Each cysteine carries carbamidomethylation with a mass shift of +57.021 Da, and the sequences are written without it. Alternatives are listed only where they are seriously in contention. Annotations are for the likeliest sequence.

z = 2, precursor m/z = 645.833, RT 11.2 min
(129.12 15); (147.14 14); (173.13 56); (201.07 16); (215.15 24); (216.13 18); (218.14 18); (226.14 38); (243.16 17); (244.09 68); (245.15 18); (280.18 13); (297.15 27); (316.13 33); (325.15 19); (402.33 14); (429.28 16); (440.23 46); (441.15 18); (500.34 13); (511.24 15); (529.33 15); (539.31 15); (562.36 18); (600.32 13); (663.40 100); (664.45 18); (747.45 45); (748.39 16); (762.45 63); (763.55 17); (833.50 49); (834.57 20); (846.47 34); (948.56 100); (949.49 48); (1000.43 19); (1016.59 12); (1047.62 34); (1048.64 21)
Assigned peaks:
* 147.14 = y1
* 562.36 = y5
* 663.40 = y6
* 762.45 = y7
* 833.50 = y8
* 948.56 = y9
* 1047.62 = y10
* 244.09 = b2
* 529.33 = b5
* 129.12 = y1-H2O
* 243.16 = y2-NH3
* 226.14 = b2-H2O
* 325.15 = b3-H2O
* 440.23 = b4-H2O
* 511.24 = b5-H2O
* 600.32 = a6
* 664.45 = y6 M+1
* 763.55 = y7 M+1
* 834.57 = y8 M+1
* 949.49 = y9 M+1
* 1048.64 = y10 M+1
ID: ENVDAVTTNSIK, probability 99%
PTMs: none
Cleavages seen: 7 of 11
Protein match: Phosphomevalonate dehydratase large subunit (Nmar_0053, A9A544)
Protein positions: 346-357
Species: Nitrosopumilus maritimus
Order not shown by the fragments: E1-N2, T8-I11

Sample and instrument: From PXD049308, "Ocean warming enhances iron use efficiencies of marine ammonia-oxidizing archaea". Taxonomy: Nitrosopumilus maritimus SCM1. The study asks how growth temperature and iron availability interact to shape iron requirements and iron use efficiency in the marine ammonia-oxidizing archaeon Nitrosopumilus maritimus SCM1. Cultures were grown at 23, 27 and 32 °C under low-iron (250 nM) and high-iron (1.25 µM) conditions, and whole-cell proteomes were compared. Conditions of this sample: strain: SCM1; material: whole cells; medium: trace metal clean medium with 1 mM ammonia. Proteins were proteolysed with trypsin. The measurements were made on Orbitrap Fusion. Fragment m/z values are accurate only to about 0.5.